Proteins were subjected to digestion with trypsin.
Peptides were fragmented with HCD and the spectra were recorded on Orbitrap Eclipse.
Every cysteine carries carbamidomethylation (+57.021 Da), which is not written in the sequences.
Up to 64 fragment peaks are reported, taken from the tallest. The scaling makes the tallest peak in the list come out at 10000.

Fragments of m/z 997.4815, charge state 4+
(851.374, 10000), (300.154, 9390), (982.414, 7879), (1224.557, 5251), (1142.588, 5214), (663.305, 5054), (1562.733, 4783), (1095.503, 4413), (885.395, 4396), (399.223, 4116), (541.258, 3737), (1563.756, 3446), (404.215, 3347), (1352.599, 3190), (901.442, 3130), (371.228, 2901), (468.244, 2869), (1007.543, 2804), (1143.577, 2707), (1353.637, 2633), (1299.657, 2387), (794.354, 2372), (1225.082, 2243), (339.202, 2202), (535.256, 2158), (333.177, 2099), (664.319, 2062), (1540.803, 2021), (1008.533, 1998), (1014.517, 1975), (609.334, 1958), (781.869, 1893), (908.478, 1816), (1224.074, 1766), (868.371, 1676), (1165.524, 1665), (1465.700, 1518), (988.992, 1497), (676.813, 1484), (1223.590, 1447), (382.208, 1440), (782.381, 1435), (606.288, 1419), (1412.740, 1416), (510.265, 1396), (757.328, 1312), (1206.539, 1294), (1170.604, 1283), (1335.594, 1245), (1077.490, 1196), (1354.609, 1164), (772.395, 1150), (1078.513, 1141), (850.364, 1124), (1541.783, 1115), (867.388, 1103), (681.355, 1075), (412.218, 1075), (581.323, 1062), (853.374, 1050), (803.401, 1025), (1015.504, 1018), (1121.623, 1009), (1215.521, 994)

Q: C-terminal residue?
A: K, lysine.

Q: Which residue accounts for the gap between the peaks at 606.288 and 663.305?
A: That is a gap of 57.017, so it matches glycine (G) (residue mass 57.021).

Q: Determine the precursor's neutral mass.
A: The value is 3985.897 Da, the product of (m/z − 1.00728) and 4.

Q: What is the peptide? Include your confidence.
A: AIDVPGQVQVYELQPSNLESEQPLQEIMGMGAMAADK
P(correct): 99%
Next best: none

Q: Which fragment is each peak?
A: 300.15 b3; 333.18 y3; 339.20 internal LQP; 371.23 a4; 382.21 internal VPGQ; 399.22 b4; 404.22 y4; 412.22 internal PSNL; 468.24 internal ELQP; 510.27 internal PGQVQ; 535.26 y5; 541.26 internal PSNLE; 606.29 y6; 609.33 internal PGQVQV; 663.31 y7; 664.32 b7-17; 676.81 y13(2+); 681.36 b7; 781.87 y15(2+); 794.35 y8; 851.37 y9; 908.48 b9; 982.41 y10; 1007.54 b10; 1077.49 y11-18; 1095.50 y11; 1170.60 b11; 1206.54 y12-18; 1224.07 y23(2+); 1224.56 y12; 1299.66 b12; 1335.59 y13-17; 1352.60 y13; 1412.74 b13; 1465.70 y14; 1540.80 b14; 1562.73 y15

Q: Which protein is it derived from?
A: BAG family molecular chaperone regulator 3 (Bag3, G3ICC2), residues 495 to 531 (other genes whose proteins hold it: 1).